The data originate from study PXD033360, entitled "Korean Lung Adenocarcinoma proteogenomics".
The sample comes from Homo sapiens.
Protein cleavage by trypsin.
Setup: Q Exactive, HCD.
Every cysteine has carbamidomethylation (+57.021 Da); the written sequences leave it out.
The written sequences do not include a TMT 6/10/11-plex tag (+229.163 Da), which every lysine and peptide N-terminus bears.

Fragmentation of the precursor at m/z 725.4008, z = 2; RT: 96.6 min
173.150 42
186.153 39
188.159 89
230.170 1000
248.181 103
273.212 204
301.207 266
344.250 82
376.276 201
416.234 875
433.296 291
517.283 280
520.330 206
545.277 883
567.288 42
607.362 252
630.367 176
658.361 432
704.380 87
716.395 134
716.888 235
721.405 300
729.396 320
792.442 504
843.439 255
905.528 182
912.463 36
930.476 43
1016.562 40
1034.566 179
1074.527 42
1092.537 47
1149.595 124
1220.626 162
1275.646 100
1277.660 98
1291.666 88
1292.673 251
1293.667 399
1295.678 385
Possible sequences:
  ADEIANSSGK, confident
Modified residues: only the fixed ones
Formula: C55[13C]8H106N14[15N]2O22
Calculated monoisotopic mass: 1448.7877 Da
Precursor mass error: -0.4 ppm
Share of listed intensity explained: 80%
Bond coverage: 9 of 9
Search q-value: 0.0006
Source protein: Myosin-9 (MYH9, P35579)
Organism: Homo sapiens
Neutral mass: 1448.787 Da
Termini: one end was not made by the enzyme
Fragment annotation:
173.150 42 none
186.153 39 none
188.159 89 none
230.170 1000 tag ion
248.181 103 none
273.212 204 a1
301.207 266 b1
344.250 82 none
376.276 201 y1
416.234 875 b2
433.296 291 y2
517.283 280 a3
520.330 206 y3
545.277 883 b3
567.288 42 none
607.362 252 y4
630.367 176 a4
658.361 432 b4
704.380 87 y5-NH3
716.395 134 parent-H2O^2+
716.888 235 parent-NH3^2+
721.405 300 y5
729.396 320 b5
792.442 504 y6
843.439 255 b6
905.528 182 y7
912.463 36 b7-H2O
930.476 43 b7
1016.562 40 y8-H2O
1034.566 179 y8
1074.527 42 b9
1092.537 47 none
1149.595 124 y9
1220.626 162 none
1275.646 100 none
1277.660 98 none
1291.666 88 none
1292.673 251 none
1293.667 399 none
1295.678 385 none